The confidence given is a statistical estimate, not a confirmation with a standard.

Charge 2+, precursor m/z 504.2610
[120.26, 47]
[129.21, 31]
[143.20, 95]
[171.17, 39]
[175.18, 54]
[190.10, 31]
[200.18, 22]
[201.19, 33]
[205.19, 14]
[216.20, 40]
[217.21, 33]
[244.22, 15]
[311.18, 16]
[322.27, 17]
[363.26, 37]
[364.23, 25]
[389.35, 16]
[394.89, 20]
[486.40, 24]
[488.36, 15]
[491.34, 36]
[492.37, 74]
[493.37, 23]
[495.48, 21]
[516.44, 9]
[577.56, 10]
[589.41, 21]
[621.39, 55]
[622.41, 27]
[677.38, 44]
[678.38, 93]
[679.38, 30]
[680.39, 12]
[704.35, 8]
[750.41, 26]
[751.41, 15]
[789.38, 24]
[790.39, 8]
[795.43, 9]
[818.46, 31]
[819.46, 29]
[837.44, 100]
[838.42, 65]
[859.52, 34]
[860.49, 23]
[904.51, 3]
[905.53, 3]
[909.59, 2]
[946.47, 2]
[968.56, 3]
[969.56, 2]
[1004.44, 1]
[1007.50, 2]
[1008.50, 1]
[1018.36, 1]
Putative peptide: GLSEEGLFR [0.99]
Modifications: none
Chemical formula: C44H70N12O15
Precursor neutral mass: 1006.507 Da
Labelled peaks: 175.18 y1 +R, 322.27 y2 +F, 492.37 y4 +GL, 621.39 y5 +E, 311.18 y5^2, 750.41 y6 +E, 837.44 y7 +S, 171.17 b2 +GL, 143.20 a2, 495.48 prec-H2O^2, 120.26 immonium F, 493.37 y4 isotope, 622.41 y5 isotope, 751.41 y6 isotope, 838.42 y7 isotope

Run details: The sample comes from Mus musculus. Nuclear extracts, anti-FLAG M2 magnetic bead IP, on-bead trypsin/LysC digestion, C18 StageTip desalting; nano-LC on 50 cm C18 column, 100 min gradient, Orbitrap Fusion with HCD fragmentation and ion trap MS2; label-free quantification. Recorded for this sample: strain: TX1072 female embryonic stem cell line or derived clone; material: embryonic stem cell nuclear extract; extract: anti-FLAG immunoprecipitation, on-bead digest. Proteins were cut into peptides with trypsin. Tandem mass spectra were obtained on Orbitrap Fusion by means of HCD fragmentation. MS2 resolution: low (0.5 m/z tolerance).